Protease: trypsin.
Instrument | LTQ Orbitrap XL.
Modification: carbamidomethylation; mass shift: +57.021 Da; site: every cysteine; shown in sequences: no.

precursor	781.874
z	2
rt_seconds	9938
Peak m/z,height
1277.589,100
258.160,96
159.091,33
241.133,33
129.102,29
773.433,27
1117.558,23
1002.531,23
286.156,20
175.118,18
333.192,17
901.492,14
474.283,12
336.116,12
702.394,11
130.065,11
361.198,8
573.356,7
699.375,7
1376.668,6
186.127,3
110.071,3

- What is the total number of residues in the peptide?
  Peptide length = 12 residues.

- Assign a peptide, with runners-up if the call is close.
  WVCDTQAEVLWR (confident)

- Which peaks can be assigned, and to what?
  1277.589	y10
258.160	a2
159.091	immonium W
773.433	y6
1117.558	y9
1002.531	y8
286.156	b2
175.118	y1
901.492	y7
474.283	y3
702.394	y5
361.198	y2
573.356	y4
1376.668	y11

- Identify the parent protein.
  Lipoprotein (PP_4961, Q88D66), residues 33 to 44.

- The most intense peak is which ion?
  The peak at m/z 1277.589 is the ion y10, which here means the last 10 residues (CDTQAEVLWR), charge 1+.

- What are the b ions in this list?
  b2.

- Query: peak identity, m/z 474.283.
  The signal at m/z 474.283 corresponds to y3, namely the last 3 residues (LWR), charge 1+.